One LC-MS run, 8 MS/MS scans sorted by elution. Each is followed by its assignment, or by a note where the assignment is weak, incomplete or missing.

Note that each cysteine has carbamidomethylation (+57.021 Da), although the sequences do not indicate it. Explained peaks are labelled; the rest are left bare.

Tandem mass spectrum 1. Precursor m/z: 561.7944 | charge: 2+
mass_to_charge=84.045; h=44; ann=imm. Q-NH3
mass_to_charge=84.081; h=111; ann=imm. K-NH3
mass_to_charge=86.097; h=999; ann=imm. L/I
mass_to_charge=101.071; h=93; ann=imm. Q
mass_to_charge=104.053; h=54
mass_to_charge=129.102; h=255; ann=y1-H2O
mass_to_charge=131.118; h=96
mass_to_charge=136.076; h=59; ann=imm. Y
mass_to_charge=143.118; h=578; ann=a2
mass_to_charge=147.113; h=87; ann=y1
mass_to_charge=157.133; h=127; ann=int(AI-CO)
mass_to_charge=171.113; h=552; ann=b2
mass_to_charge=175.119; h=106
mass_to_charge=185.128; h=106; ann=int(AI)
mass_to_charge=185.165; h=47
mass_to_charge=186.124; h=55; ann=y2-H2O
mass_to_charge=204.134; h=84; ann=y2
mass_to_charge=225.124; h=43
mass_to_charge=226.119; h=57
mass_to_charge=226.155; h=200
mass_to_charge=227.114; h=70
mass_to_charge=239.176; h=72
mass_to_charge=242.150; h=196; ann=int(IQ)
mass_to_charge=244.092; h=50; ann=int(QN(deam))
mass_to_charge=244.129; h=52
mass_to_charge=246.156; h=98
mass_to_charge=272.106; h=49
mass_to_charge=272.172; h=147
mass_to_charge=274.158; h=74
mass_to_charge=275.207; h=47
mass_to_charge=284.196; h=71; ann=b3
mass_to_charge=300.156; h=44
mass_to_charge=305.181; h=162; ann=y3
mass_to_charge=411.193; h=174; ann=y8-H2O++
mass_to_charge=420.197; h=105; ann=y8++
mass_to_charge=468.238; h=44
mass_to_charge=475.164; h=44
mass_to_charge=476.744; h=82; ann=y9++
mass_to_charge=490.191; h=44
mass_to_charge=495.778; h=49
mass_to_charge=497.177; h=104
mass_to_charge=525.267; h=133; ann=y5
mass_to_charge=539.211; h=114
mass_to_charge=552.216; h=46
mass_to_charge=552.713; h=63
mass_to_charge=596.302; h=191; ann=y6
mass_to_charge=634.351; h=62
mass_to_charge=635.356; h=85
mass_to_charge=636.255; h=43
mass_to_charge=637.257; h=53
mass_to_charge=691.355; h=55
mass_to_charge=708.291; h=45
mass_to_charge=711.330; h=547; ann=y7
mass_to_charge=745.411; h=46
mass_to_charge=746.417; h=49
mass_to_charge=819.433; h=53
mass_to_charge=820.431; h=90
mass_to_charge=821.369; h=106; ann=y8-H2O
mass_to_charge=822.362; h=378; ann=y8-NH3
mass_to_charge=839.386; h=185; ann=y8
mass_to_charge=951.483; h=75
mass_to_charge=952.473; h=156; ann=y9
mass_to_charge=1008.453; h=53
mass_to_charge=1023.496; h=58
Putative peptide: VAIQN(deam)AGYTGK (near certain, 99%)
Elemental formula: C49H79N13O17
Bond coverage: 8 of 10
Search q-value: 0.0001

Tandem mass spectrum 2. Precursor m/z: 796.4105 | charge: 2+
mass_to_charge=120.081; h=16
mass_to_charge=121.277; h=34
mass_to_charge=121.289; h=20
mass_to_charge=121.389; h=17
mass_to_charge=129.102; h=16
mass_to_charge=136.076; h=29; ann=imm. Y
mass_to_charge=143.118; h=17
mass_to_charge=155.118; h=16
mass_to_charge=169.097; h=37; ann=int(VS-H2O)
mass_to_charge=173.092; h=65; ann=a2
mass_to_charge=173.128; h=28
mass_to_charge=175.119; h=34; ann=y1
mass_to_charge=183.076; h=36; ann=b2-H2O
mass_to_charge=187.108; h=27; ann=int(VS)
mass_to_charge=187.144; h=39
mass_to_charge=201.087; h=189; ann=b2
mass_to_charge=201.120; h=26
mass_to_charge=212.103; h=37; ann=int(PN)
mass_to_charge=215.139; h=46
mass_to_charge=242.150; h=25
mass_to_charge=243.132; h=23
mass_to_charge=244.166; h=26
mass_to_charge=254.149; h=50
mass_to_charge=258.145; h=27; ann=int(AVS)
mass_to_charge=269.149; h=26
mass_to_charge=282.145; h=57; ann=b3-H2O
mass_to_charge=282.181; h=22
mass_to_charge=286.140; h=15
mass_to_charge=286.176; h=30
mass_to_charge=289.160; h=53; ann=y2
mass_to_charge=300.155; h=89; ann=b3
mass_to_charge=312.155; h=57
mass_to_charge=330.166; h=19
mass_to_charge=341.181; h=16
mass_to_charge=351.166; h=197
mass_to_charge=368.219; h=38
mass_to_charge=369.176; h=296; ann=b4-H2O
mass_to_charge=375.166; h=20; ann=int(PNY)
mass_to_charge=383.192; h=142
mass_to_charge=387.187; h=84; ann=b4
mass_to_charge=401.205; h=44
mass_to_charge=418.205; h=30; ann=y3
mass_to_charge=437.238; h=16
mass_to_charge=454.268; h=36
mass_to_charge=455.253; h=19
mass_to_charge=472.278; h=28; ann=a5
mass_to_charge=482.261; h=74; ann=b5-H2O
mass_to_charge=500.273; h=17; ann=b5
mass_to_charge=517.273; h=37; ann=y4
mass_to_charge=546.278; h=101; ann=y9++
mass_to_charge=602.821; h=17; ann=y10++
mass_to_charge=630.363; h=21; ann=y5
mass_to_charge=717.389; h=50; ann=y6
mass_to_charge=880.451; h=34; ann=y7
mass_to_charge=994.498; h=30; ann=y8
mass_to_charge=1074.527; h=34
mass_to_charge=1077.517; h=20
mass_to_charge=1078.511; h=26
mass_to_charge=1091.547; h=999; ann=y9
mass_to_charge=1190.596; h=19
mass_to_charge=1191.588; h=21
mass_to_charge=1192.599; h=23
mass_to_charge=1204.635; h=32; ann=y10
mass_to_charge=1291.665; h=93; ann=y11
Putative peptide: EAVSIPNYSLVENR at M+1 (near certain, 99%)
Elemental formula: C69H111N19O24
Bond coverage: 12 of 13
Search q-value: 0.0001

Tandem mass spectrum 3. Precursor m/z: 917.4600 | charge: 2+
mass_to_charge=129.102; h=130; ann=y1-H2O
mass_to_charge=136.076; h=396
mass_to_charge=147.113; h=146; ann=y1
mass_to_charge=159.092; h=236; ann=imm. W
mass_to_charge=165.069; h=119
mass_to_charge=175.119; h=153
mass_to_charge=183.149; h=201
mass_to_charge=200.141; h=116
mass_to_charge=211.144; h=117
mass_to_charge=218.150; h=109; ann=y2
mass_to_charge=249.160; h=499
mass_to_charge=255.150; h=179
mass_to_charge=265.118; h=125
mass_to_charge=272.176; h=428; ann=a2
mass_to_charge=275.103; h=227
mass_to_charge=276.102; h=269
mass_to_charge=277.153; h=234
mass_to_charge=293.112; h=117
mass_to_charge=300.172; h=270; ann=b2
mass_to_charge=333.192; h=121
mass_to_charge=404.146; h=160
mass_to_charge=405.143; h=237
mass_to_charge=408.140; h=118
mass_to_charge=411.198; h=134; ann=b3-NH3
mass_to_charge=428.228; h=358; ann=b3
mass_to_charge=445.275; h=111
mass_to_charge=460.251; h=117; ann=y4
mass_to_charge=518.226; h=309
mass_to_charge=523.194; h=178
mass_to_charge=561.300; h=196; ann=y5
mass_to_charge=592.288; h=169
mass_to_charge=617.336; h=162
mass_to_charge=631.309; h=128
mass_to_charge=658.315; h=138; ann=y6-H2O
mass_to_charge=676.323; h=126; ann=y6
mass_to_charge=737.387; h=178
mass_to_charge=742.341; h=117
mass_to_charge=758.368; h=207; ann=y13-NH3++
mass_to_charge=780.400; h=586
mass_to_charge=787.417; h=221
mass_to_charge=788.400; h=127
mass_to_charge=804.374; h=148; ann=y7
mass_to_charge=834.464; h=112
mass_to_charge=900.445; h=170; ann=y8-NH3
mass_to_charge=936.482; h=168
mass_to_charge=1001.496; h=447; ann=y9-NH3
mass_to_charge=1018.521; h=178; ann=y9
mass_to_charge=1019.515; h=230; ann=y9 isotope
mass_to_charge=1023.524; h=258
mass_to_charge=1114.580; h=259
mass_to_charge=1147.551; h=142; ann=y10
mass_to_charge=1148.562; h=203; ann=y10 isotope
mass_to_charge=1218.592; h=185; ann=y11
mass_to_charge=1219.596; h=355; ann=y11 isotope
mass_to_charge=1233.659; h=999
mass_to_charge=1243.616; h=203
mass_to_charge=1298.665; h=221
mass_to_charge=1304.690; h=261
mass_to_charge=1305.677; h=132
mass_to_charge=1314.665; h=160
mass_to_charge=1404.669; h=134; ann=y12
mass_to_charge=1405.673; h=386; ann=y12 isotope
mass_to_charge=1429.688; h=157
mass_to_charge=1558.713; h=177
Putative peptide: WLQWAETLQDTQNAK at M+2 (near certain, 99%)
Elemental formula: C82H122N22O26
Bond coverage: 11 of 14
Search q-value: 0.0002

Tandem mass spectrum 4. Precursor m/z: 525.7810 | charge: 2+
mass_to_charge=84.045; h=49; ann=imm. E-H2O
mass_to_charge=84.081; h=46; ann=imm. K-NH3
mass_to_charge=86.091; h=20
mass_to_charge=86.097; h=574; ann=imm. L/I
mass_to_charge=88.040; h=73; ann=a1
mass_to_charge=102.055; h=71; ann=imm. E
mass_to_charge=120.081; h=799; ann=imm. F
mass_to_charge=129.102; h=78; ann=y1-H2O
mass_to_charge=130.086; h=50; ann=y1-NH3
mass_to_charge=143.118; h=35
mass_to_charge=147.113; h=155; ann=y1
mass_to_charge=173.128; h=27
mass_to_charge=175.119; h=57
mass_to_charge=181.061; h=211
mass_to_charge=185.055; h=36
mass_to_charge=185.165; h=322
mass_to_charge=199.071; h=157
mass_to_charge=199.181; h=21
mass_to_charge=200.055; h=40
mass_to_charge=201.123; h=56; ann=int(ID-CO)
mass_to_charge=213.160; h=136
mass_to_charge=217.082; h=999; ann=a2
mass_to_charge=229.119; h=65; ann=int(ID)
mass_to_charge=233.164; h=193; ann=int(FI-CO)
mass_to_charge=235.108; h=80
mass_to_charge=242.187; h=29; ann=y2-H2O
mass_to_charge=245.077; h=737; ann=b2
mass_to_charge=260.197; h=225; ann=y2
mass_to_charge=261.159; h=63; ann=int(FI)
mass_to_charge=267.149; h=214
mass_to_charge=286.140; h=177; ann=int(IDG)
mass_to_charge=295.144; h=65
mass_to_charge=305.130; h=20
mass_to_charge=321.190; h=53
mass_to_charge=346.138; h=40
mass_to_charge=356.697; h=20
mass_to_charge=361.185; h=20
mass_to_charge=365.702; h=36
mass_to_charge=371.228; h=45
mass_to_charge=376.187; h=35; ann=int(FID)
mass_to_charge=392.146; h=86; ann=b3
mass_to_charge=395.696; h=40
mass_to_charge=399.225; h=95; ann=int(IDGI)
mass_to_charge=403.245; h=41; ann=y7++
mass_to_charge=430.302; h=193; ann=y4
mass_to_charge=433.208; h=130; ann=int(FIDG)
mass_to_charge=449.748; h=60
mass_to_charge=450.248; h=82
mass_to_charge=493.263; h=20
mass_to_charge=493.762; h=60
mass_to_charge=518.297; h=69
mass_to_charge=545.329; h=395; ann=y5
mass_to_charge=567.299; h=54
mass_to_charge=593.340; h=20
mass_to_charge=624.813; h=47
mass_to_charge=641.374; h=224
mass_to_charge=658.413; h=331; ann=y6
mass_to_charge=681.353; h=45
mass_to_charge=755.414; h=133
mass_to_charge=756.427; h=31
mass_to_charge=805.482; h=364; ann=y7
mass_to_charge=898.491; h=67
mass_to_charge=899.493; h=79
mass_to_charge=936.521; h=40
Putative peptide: DEFIDGIIK at M+1 (near certain, 99%)
Elemental formula: C48H76N10O16
Bond coverage: 6 of 8
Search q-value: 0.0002

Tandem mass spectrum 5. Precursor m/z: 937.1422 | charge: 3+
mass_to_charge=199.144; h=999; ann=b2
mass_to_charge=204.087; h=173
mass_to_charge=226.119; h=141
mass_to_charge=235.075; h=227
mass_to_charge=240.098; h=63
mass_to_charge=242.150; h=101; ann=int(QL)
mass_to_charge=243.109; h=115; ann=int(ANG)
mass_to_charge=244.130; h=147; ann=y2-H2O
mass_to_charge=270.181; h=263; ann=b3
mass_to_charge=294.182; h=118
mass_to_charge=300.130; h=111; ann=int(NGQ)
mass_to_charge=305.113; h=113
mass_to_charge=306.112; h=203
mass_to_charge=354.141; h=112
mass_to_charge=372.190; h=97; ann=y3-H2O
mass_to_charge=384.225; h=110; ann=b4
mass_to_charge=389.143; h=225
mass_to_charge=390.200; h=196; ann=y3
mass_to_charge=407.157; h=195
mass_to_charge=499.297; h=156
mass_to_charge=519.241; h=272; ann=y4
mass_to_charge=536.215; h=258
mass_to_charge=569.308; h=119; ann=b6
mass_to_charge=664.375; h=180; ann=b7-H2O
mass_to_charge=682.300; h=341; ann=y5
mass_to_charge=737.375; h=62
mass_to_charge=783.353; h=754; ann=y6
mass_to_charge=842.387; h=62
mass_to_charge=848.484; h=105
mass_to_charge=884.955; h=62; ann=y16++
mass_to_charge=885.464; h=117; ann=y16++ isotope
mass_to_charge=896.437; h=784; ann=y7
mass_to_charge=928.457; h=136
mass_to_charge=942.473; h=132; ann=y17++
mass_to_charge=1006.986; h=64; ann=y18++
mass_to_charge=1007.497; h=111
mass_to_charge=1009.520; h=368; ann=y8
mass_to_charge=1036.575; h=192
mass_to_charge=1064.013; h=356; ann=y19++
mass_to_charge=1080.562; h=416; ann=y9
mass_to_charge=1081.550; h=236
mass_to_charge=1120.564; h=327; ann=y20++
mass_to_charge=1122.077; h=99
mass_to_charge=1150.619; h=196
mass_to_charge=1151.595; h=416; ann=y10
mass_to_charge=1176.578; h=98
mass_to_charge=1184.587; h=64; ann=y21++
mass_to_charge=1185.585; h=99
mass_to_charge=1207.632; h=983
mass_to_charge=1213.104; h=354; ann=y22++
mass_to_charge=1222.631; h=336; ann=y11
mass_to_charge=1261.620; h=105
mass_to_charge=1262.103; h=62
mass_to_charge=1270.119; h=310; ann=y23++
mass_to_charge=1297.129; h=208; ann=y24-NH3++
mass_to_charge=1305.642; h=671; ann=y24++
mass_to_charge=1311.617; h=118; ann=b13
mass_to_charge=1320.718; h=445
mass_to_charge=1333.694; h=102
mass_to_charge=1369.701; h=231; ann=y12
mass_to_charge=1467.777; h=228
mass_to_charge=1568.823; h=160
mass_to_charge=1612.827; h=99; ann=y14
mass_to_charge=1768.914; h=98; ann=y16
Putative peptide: VVANGQLNEDGVDKFAAAIITYEQDK at M+1 (near certain, 99%)
Elemental formula: C123H194N32O43
Bond coverage: 21 of 25
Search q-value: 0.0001

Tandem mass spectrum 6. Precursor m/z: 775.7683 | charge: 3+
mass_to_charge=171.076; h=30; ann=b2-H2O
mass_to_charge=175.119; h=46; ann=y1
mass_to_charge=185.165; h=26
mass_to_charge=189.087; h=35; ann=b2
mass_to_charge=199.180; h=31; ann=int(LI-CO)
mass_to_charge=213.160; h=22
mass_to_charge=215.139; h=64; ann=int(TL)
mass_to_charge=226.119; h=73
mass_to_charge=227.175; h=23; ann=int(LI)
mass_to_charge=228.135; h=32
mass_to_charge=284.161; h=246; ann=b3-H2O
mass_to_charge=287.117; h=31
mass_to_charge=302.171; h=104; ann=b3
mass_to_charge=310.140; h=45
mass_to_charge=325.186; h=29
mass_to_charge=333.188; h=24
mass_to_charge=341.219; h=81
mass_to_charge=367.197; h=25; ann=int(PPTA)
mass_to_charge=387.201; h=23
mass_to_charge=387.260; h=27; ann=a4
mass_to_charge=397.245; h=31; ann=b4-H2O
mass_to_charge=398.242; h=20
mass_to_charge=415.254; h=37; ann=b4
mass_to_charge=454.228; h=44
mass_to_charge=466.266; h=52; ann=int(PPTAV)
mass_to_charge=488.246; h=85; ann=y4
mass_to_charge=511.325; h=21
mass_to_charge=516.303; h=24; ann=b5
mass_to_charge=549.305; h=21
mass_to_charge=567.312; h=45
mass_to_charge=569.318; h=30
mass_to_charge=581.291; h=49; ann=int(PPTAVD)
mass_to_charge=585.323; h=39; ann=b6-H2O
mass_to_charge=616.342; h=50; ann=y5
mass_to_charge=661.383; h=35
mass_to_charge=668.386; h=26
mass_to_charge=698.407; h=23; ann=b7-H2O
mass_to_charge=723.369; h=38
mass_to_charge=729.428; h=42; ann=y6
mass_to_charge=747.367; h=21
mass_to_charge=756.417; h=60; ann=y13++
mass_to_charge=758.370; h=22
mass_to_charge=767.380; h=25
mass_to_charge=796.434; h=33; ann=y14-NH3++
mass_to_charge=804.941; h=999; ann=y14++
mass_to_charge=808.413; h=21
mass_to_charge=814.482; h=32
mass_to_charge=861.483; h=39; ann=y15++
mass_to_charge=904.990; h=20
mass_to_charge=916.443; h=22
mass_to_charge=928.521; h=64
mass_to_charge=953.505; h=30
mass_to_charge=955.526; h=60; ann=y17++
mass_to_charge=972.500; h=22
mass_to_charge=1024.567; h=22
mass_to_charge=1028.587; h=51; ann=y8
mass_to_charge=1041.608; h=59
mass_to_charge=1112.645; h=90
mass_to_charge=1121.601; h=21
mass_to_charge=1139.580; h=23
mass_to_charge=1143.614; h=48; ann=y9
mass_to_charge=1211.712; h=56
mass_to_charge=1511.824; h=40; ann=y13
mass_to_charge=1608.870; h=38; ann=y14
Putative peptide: STLITSLPPTAVDWIIKPSER at M+1 (near certain, 99%)
Elemental formula: C106H174N26O32
Bond coverage: 13 of 20
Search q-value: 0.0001

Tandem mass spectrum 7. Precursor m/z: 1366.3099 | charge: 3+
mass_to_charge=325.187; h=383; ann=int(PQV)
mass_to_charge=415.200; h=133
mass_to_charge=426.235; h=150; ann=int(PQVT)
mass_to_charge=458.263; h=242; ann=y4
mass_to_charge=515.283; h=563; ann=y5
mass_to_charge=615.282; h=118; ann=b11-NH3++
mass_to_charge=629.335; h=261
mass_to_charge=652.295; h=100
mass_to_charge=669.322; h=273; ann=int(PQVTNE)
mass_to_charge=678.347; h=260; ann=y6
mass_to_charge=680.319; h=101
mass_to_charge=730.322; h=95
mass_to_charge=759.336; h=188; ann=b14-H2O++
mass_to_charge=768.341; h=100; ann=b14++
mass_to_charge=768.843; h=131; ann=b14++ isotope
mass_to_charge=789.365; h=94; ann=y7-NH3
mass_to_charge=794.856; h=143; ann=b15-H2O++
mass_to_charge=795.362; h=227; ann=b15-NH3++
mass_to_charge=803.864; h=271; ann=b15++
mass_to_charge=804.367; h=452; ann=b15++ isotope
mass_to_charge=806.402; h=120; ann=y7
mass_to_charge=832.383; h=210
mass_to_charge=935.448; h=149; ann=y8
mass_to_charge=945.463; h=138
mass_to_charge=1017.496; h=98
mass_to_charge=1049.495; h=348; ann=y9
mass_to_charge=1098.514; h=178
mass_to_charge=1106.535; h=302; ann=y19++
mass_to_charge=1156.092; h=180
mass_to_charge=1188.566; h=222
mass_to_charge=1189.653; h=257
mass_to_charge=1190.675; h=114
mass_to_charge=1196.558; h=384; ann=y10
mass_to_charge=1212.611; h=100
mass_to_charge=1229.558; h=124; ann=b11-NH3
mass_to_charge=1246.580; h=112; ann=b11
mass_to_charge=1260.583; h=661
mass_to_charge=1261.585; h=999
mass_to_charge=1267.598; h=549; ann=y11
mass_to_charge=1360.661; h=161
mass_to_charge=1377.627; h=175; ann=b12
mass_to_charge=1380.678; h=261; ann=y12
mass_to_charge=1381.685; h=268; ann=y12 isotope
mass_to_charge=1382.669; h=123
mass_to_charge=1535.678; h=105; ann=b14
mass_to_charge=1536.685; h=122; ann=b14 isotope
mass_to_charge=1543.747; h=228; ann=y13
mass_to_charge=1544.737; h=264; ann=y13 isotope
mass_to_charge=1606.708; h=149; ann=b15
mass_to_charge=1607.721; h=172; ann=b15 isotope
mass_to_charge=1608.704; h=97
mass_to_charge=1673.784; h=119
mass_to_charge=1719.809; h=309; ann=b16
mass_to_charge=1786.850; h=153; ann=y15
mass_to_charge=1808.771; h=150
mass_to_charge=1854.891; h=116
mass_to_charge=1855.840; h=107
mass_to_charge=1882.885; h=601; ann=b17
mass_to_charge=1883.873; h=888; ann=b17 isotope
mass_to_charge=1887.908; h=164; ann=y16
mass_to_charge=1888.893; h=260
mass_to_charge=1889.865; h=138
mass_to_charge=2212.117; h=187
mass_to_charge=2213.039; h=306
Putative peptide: ETFPNATDRDVMSAALYPQVTNEYLAFNEQYGPVDK at M+3 (very likely, 85%); else ETFPNATDRDVMSAALYPQVTN(deam)EYLAFNEQYGPVDK at M+2 (long shot, 5%)
A deamidated peptide is hard to tell from a heavier isotope of the unmodified one.
Elemental formula: C182H269N45O61S
Bond coverage: 18 of 35
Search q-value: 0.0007

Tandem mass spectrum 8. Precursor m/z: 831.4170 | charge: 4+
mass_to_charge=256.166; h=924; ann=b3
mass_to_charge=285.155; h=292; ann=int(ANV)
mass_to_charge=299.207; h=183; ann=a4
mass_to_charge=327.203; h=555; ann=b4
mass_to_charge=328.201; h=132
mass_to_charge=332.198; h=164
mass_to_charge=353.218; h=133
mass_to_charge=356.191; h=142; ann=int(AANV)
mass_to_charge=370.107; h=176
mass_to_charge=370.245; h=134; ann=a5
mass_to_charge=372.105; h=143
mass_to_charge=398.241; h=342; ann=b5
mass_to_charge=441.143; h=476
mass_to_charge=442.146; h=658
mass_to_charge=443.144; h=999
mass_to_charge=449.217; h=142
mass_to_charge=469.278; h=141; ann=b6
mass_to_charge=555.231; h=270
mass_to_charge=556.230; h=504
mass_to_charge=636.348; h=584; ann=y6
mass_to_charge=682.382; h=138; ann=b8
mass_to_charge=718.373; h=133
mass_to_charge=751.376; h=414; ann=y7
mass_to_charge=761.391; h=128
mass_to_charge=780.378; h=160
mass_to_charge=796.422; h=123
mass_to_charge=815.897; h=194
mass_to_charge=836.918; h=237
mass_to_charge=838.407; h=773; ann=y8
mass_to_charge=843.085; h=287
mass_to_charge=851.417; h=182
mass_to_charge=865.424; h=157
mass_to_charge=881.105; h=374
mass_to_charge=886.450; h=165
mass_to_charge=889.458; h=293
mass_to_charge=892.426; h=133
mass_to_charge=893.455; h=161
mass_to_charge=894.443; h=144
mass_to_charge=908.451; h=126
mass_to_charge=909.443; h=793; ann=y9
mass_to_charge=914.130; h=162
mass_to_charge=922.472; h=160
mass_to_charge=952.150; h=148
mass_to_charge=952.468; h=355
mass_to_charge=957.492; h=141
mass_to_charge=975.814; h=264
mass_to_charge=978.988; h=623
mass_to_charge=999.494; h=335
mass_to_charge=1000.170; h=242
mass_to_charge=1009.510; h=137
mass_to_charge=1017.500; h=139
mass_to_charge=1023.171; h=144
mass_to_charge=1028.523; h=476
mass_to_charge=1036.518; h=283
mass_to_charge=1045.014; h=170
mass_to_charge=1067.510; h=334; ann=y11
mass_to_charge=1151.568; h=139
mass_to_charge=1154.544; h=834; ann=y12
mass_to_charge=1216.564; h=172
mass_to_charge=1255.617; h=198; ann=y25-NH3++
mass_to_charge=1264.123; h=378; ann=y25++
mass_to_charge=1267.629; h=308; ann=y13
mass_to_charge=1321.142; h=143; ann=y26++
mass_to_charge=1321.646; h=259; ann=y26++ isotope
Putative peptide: AALAAANVNPEIVDSVVIGNVISSAASDGGYLAR and a calcium ion in place of two protons (+37.947 Da), position not fixed by the fragments (toss-up, 40%); else something else (toss-up, 60%)

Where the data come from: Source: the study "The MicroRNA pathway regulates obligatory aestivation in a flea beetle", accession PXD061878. Sample: Psylliodes chrysocephalus. Peptides were produced with trypsin as the protease. MS instrument: Q Exactive | fragmentation: HCD.